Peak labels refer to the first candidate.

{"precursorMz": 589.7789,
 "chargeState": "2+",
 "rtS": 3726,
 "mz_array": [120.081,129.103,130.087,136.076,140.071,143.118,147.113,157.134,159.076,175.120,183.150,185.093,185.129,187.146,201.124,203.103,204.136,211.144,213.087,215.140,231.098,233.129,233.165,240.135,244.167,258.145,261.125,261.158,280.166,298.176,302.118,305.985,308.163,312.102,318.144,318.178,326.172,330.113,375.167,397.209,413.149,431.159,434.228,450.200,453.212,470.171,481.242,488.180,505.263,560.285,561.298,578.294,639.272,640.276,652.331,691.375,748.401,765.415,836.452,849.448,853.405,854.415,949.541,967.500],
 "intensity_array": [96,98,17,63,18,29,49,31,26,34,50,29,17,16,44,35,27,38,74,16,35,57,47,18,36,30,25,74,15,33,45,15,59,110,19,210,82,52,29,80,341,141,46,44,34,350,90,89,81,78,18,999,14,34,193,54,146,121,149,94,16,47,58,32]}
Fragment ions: 147.113 = y1, 204.136 = y2, 261.158 = y3, 318.178 = y4, 481.242 = y5, 578.294 = y6, 691.375 = y7, 748.401 = y8, 849.448 = y9, 330.113 = b3, 431.159 = b4, 488.180 = b5, 129.103 = y1-H2O, 130.087 = y1-NH3, 312.102 = b3-H2O, 413.149 = b4-H2O, 470.171 = b5-H2O, 302.118 = a3, 159.076 = internal TG, 183.150 = internal IP-CO, 201.124 = internal VT, 211.144 = internal IP, 233.129 = internal PY-CO, 240.135 = internal VTG-H2O, 258.145 = internal VTG, 261.125 = internal PY, 318.144 = internal PYG, 375.167 = internal PYGG, 136.076 = imm Y
Best hit: C[Pyro-carbamidomethyl]SVTGIPYGGGK, probability 0.70; else something unlisted, probability 0.30

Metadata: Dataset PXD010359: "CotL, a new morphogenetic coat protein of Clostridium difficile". The sample material stems from Clostridioides difficile 630. Spore protein pellets in 8 M urea/100 mM NH4HCO3, sonicated, reduced (TCEP), alkylated (iodoacetamide), digested with Lys-C then trypsin, C18 desalted; nLC-1000 coupled to Q Exactive HF, DDA. Experimental condition: strain: 630; material: spores; extract: total spore proteins, urea 8 M. The protease used was trypsin. Spectra from Q Exactive HF, fragmentation method HCD.